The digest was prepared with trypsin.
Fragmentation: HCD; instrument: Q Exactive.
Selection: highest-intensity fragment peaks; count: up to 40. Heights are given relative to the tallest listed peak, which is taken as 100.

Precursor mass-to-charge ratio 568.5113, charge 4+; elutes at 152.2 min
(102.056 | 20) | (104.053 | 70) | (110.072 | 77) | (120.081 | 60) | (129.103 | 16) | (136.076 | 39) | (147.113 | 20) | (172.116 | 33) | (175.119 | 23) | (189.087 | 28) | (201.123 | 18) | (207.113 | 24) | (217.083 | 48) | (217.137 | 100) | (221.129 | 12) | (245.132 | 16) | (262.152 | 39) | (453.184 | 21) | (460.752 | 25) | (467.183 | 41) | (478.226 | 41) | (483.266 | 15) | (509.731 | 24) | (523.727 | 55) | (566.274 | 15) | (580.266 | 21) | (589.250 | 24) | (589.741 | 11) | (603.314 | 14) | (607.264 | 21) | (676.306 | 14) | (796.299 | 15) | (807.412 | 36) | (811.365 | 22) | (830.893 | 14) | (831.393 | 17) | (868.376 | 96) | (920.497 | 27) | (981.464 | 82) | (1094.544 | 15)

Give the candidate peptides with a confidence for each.
MLDGGHGAWDHLLGGFESESR, probability 99%

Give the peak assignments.
y1+ = 175.119, y2+ = 262.152, y4+ = 478.226, y5+ = 607.264, y7+ = 811.365, y8+ = 868.376, y9+ = 981.464, y10+ = 1094.544, y15++ = 830.893, y19+++ = 676.306, b2+ = 245.132, b11++ = 589.250, a2+ = 217.137, internal ES-CO = 189.087, internal ES = 217.083, Imm-E = 102.056, Imm-M = 104.053, Imm-H = 110.072, Imm-F = 120.081, y15++ iso1 = 831.393

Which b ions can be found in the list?
b2 and b11.

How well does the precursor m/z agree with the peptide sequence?
The theoretical value, m/z 568.5116, yields a relative error of -0.6 ppm.

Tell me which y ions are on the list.
y1, y2, y4, y5, y7, y8, y9, y10, y15 and y19.

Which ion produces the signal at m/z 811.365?
m/z 811.365 represents y7+, namely the last 7 residues (GFESESR), charge 1+.